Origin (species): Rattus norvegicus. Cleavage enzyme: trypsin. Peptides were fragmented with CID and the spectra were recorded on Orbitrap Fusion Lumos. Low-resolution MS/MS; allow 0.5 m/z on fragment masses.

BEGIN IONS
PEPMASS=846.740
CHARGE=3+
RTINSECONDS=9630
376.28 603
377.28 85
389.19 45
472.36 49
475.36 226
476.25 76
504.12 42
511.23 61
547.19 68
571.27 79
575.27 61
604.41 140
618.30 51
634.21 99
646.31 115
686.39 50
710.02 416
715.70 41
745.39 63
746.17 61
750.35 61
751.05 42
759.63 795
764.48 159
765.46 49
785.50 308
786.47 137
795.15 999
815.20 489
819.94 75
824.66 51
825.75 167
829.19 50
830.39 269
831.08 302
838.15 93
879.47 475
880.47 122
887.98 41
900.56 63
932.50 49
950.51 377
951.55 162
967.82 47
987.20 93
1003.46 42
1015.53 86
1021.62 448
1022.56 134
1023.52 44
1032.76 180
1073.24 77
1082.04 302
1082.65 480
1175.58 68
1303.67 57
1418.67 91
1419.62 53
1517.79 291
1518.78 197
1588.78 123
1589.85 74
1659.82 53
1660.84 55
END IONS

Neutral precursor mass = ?
Take the m/z, subtract 1.00728, multiply what remains by 3, and you get 2537.198 Da.

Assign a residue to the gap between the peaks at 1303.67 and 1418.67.
The separation is 115.00, consistent with aspartate (D) at residue mass 115.03.

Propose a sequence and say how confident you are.
[+229.1629]-LEVDVDDC[+57.0215]QDVAADC[+57.0215]EVK[+229.1629] (0.99)

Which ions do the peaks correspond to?
376.28 → y1
377.28 → y1 isotope
472.36 → b2
475.36 → y2
476.25 → y2 isotope
511.23 → y7++
571.27 → b3
604.41 → y3
618.30 → y9++
686.39 → b4
710.02 → b10++
750.35 → b11-H2O++
759.63 → b11++
764.48 → y4
765.46 → y4 isotope
785.50 → b5
786.47 → b5 isotope
795.15 → b12++
819.94 → y12++
830.39 → b13++
879.47 → y5
880.47 → y5 isotope
887.98 → b14++
900.56 → b6
932.50 → y6-H2O
950.51 → y6
951.55 → y6 isotope
1003.46 → y7-H2O
1015.53 → b7
1021.62 → y7
1022.56 → y7 isotope
1032.76 → b16++
1073.24 → b17-H2O++
1082.04 → b17++
1175.58 → b8
1303.67 → b9
1418.67 → b10
1419.62 → b10 isotope
1517.79 → b11
1518.78 → b11 isotope
1588.78 → b12
1589.85 → b12 isotope
1659.82 → b13
1660.84 → b13 isotope

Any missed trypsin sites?
Count: 0.

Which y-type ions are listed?
y1, y2, y3, y4, y5, y6, y7, y9 and y12.

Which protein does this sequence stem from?
Thioredoxin (Txn, P11232), residues 55 to 72; it is shared, with other genes numbering 1.